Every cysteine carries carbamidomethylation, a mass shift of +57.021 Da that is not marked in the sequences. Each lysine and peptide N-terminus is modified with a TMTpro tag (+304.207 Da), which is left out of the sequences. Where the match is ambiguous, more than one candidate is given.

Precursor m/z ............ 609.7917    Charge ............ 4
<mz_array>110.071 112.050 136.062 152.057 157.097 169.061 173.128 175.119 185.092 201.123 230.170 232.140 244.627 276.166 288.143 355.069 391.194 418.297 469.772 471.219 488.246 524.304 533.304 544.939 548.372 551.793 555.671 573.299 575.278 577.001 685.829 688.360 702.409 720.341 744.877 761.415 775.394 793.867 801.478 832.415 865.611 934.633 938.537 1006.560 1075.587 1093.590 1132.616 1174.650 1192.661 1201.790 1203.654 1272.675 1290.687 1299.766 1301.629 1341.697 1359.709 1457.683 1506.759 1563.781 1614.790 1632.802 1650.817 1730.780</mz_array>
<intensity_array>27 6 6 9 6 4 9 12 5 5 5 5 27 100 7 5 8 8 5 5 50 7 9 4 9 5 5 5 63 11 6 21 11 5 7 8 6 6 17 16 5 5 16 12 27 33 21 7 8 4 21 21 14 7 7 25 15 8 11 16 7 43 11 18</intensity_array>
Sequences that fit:
1) LS(+79.97)QSVHHGASSEGSLSPDTR | 55%
2) LSQS(+79.97)VHHGASSEGSLSPDTR | 40%
Protein match: Wiskott-Aldrich syndrome protein family member (Wasf3, M0R7F3); Residues: 220-239; Species: Rattus norvegicus
Peak annotations under the best match: 175.119 y1 +R | 276.166 y2 +T | 391.194 y3 +D | 488.246 y4 +P | 244.627 y4 2+ | 575.278 y5 +S | 288.143 y5 2+ | 688.360 y6 +L | 775.394 y7 +S | 832.415 y8 +G | 418.297 b1 +L | 1301.629 b9 | 471.219 y4-NH3 | 702.409 b4-H3PO4 | 801.478 b5-H3PO4 | 938.537 b6-H3PO4 | 469.772 b6-H3PO4 2+ | 1075.587 b7-H3PO4 | 1132.616 b8-H3PO4 | 1203.654 b9-H3PO4 | 1290.687 b10-H3PO4 | 685.829 b10-H2O 2+ | 1457.683 b11-H2O | 1506.759 b12-H3PO4 | 793.867 b12-H2O 2+ | 1563.781 b13-H3PO4 | 1650.817 b14-H3PO4 | 1730.780 b14-H2O | 157.097 int. SP-CO | 173.128 int. SL-CO | 185.092 int. SP | 201.123 int. SL | 110.071 imm. H

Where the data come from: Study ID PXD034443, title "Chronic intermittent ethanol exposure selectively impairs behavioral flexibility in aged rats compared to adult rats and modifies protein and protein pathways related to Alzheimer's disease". This one is from Rattus norvegicus. The sample: material: hippocampus; time: young adult (8 weeks old at start); extract: phosphopeptide enrichment; tmt mix: ethanol gavage and water gavage rats; fraction: 10. Protease: trypsin. The instrument in this experiment was Q Exactive HF.